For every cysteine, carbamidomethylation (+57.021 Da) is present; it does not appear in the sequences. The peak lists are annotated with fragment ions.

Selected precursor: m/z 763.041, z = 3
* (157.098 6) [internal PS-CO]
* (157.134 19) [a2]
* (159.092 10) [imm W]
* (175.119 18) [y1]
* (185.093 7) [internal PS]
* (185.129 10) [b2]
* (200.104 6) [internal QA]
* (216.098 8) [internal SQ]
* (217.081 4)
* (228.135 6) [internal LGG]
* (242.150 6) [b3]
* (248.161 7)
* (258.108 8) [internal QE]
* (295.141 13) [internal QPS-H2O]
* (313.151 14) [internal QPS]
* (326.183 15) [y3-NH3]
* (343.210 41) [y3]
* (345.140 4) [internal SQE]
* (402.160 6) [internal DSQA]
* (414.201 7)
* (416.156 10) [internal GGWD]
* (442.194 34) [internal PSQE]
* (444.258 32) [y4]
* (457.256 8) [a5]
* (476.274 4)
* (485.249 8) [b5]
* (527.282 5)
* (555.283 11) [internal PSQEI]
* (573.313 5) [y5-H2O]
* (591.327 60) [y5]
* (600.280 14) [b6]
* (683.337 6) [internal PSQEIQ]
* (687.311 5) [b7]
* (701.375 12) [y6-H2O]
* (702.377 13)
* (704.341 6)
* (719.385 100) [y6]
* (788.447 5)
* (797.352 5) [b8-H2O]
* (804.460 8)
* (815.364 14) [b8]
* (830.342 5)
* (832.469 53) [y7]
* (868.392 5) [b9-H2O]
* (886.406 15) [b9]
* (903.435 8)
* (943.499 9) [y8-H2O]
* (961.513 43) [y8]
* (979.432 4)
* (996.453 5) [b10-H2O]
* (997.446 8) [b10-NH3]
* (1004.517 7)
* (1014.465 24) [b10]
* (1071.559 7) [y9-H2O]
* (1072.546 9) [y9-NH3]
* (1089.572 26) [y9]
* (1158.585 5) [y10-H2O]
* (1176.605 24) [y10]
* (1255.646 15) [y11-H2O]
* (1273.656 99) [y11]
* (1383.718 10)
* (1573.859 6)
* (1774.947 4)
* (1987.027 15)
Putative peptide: ALGGWDSQAQPSQEIQFTPAR [almost certain, 99%]
Chemical formula: C100H151N29O33
Intensity explained: 88%
Backbone bonds with an ion: 17 of 20
Source protein: Aconitate hydratase (acnA, A0ABY3YWV9)
Location: 60-80
Measured neutral mass: 2286.101 Da
Stretches of unproven order: A1-L2, G4-W5, P19-A20

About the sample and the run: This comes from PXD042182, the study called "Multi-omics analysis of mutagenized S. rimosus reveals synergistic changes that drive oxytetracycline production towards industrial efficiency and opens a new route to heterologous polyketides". The sample is from Streptomyces rimosus subsp. rimosus. Sample details: material: cells. For digestion, trypsin was used. MS used: Q Exactive HF. Charge deconvolution was applied to those fragments whose charge was readable.